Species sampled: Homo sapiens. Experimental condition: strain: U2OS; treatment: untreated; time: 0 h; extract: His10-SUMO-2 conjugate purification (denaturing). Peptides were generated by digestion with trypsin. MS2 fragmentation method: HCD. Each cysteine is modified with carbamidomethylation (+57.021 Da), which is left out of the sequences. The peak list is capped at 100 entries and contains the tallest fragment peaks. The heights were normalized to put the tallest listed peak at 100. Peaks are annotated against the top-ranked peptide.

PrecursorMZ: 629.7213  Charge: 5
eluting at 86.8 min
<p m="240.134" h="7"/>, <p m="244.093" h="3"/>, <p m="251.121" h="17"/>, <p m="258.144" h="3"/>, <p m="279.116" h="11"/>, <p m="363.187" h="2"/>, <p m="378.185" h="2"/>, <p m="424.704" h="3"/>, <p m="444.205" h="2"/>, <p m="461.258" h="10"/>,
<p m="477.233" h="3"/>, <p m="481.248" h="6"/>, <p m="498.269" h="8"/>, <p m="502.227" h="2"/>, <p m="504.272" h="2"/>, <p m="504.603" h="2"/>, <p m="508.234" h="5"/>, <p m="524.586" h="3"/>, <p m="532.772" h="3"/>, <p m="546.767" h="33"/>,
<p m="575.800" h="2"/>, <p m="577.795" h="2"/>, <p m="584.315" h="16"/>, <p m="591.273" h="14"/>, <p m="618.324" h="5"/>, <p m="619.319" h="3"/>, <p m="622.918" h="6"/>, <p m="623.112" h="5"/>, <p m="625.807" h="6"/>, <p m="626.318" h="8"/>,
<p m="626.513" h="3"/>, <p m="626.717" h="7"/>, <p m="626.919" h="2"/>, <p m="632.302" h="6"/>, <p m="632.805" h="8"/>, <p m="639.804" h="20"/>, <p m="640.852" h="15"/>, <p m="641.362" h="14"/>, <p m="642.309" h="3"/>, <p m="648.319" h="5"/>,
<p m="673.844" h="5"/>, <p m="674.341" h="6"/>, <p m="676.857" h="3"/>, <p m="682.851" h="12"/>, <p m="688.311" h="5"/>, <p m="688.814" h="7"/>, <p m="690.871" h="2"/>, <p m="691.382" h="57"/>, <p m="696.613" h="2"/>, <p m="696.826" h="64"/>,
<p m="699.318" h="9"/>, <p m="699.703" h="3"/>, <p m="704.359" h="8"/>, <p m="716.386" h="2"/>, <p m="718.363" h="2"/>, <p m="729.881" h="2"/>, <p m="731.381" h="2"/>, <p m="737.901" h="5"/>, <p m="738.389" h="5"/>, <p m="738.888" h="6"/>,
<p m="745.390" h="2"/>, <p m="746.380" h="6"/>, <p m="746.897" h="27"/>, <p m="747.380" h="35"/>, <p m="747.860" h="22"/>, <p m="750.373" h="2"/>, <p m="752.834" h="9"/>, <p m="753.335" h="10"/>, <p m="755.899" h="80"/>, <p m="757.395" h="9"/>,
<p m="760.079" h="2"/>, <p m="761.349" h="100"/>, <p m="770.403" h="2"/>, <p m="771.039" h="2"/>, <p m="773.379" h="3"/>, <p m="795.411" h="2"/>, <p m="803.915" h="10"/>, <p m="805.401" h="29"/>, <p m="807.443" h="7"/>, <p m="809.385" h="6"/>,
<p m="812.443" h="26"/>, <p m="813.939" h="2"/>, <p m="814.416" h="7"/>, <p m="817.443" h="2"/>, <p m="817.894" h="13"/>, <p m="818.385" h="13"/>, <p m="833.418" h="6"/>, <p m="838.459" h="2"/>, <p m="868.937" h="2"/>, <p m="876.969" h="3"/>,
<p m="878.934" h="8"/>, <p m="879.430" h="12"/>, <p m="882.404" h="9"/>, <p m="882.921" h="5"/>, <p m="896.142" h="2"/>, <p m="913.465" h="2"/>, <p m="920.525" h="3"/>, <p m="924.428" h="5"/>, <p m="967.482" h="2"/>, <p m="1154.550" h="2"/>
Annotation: 363.19 (y3), 477.23 (y4), 591.27 (y5), 704.36 (y6), 584.32 (y10++), 640.85 (y11++), 691.38 (y12++), 461.26 (y12+++), 755.90 (y13++), 504.27 (y13+++), 812.44 (y14++), 876.97 (y15++), 424.70 (b6++), 481.25 (b7++), 546.77 (b8++), 639.80 (b9++), 696.83 (b10++), 761.35 (b11++), 817.89 (b12++), 882.40 (b13++), 814.42 (b19+++), 258.14 (y2-H2O), 575.80 (y10-NH3++), 746.90 (y13-H2O++), 747.38 (y13-NH3++), 688.31 (b10-NH3++), 752.83 (b11-NH3++), 809.39 (b12-NH3++), 924.43 (b14-NH3++), 626.32 (p-NH3^5), 244.09 (int NE), 504.60 (y13+++ isotope), 688.81 (b10-NH3++ isotope), 753.34 (b11-NH3++ isotope)
Rank 1: RDEQYRIMWNELETLVRAHINNSEK
ID confidence: almost certain, 99%
Modified residues: none | Theoretical neutral mass: 3143.5571 Da | Mass error: +4.1 ppm | Explained intensity: 62% | Source protein: Integrator complex subunit 13 (INTS13, Q9NVM9) | Organism: Homo sapiens | Measured neutral mass: 3143.570 Da